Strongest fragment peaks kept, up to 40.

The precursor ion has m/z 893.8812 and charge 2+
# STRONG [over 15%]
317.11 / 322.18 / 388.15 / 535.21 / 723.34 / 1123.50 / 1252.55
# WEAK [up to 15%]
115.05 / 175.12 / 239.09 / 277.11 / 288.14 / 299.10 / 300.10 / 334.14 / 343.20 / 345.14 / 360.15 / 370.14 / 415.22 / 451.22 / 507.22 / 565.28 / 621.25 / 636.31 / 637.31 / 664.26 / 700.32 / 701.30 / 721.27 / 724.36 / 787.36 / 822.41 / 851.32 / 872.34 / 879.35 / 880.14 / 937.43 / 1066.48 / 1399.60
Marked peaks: 175.12 y1 +R; 322.18 y2 +F; 451.22 y3 +E; 565.28 y4 +N; 636.31 y5 +A; 723.34 y6 +S; 822.41 y7 +V; 937.43 y8 +D; 1066.48 y9 +E; 1123.50 y10 +G; 1252.55 y11 +E; 1399.60 y12 +F; 700.32 y12++; 115.05 b1 +[Carbamyl]-A; 317.11 b3 +SD; 388.15 b4 +A; 535.21 b5 +F; 664.26 b6 +E; 721.27 b7 +G; 299.10 b3-H2O; 370.14 b4-H2O; 360.15 a4; 507.22 a5; 334.14 int DAF
Top candidate: [Carbamyl]-ASDAFEGEDVSANEFR [90%]
PTMs: carbamylation on the N-terminus; Formula: C74H107N21O31; Intensity explained: 79%; Cleavages seen: 14 of 15; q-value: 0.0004; Species: Haloferax mediterranei; Order taken from the database: S2-D3

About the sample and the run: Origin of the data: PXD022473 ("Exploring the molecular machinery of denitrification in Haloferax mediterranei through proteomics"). Derived from Haloferax mediterranei ATCC 33500. Protease used: trypsin. Fragmentation was carried out by CID.